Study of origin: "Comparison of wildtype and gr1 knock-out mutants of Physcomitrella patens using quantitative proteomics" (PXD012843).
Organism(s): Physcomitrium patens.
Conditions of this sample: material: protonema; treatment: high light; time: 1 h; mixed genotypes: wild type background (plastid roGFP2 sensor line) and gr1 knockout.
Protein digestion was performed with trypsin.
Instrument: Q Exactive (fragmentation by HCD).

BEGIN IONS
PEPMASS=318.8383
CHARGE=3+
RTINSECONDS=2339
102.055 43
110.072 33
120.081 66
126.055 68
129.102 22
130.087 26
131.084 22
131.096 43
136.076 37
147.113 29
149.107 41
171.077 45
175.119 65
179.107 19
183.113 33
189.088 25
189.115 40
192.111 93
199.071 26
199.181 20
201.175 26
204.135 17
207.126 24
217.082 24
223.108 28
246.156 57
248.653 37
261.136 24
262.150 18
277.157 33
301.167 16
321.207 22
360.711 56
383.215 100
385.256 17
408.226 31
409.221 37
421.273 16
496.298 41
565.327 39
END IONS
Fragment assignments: 175.119 y1 +R | 246.156 y2 +A | 383.215 y3 +H | 192.111 y3^2+ | 496.298 y4 +I | 248.653 y4^2+ | 217.082 b2 +ES | 360.711 y6-H2O^2+ | 199.071 b2-H2O | 102.055 a1 | 189.088 a2 | 110.072 Imm-H
Peptide: ESELIHAR (99%)
Mods: none
Calculated monoisotopic mass: 953.4930 Da
Precursor mass error: +0.0 ppm
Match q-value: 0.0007
Order not shown by the fragments: E1-S2, E3-L4